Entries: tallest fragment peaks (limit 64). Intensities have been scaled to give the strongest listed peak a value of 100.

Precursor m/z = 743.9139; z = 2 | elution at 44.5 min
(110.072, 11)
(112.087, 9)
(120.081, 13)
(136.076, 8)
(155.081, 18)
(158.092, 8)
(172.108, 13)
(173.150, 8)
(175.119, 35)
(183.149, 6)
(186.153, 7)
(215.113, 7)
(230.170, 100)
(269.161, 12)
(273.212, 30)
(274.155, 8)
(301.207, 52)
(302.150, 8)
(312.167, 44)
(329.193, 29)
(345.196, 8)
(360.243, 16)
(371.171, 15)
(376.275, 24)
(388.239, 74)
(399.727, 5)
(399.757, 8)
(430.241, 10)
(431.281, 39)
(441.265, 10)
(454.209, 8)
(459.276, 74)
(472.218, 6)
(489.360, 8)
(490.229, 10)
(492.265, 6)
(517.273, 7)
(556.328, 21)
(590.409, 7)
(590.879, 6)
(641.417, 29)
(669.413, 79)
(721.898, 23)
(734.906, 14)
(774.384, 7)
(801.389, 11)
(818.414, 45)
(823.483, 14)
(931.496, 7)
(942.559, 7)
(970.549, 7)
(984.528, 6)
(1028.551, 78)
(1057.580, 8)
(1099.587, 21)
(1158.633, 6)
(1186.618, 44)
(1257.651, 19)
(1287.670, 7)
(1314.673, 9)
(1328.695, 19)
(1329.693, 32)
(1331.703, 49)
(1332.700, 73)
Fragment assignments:
* 112.09 = immonium R-NH3
* 120.08 = immonium F
* 155.08 = PG internal
* 158.09 = y1-NH3
* 175.12 = y1
* 215.11 = y2-NH3
* 230.17 = intact tag
* 273.21 = a1
* 301.21 = b1
* 302.15 = PGF internal
* 312.17 = y3-NH3
* 329.19 = y3
* 360.24 = a2
* 388.24 = b2
* 430.24 = y4
* 431.28 = a3
* 441.27 = b3-H2O
* 459.28 = b3
* 490.23 = PGFST internal
* 517.27 = y5
* 556.33 = b4
* 641.42 = a5
* 669.41 = b5
* 734.91 = precursor-H2O++
* 801.39 = y8-NH3
* 818.41 = y8
* 823.48 = b7
* 931.50 = y9
* 942.56 = a8
* 970.55 = b8
* 1028.55 = y10
* 1057.58 = b9
* 1099.59 = y11
* 1158.63 = b10
* 1186.62 = y12
Plausible peptides: {"(+229.16)-ASAPLPGFSTPGR": "almost certain, 99%"}
Molecular formula: C64[13C]4H108N17[15N]O19; Protein: Heat shock protein beta-6 (Hspb6, P97541); Protein positions: 15-27

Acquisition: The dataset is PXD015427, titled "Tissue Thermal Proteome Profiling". The sample under study is from Rattus norvegicus. The peptides come from proteins digested with trypsin. Acquisition details: instrument Q Exactive, fragmentation HCD.